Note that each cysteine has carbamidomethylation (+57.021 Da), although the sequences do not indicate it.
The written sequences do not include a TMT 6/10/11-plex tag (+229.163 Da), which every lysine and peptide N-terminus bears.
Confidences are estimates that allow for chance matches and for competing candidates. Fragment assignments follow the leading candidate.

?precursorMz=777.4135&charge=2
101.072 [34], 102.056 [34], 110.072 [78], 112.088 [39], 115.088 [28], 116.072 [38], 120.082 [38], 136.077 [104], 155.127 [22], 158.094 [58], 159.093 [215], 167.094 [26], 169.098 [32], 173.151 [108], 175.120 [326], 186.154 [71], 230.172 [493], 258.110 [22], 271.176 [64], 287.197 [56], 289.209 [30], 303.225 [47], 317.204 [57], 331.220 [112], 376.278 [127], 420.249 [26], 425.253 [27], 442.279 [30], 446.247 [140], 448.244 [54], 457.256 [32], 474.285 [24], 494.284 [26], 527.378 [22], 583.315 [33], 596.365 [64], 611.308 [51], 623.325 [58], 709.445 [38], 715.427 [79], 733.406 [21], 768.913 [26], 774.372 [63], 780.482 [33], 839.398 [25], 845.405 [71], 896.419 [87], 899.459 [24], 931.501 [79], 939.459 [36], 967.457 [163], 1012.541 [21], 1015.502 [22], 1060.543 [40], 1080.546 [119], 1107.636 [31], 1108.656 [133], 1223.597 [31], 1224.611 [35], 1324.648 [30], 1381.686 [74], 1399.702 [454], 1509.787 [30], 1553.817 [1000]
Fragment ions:
y1: 175.120
y3: 474.285
y6: 715.427
y8: 931.501
y9: 1060.543
y10: 1223.597
b1: 331.220
b2: 494.284
b3: 623.325
b5: 839.398
b6: 896.419
b7: 967.457
b8: 1080.546
y1-17: 158.094
y2-17: 271.176
y3-17: 457.256
a1: 303.225
a7: 939.459
p-17^2+: 768.913
p: 1553.817
internal-EGA: 258.110
Imm-E: 102.056
Imm-R-17: 112.088
Imm-Y: 136.077
Imm-W: 159.093
tag ion: 230.172
y10 isotope: 1224.611
Suggested sequence: TYESEGALWLR - firm
Modified residues: only the fixed ones
Mass error: +2.3 ppm
Matched intensity: 60%
Backbone bonds with an ion: 8 of 10
Residues whose order the peaks leave open: S4-E5, W9-L10

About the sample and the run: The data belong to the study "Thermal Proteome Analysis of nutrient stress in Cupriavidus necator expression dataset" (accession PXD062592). The sample was obtained from Cupriavidus necator H16. Sample conditions: strain: H16; material: cells. Digestion enzyme: trypsin. Acquisition instrument: Q Exactive. Note that fragments of known charge are reported as if singly charged.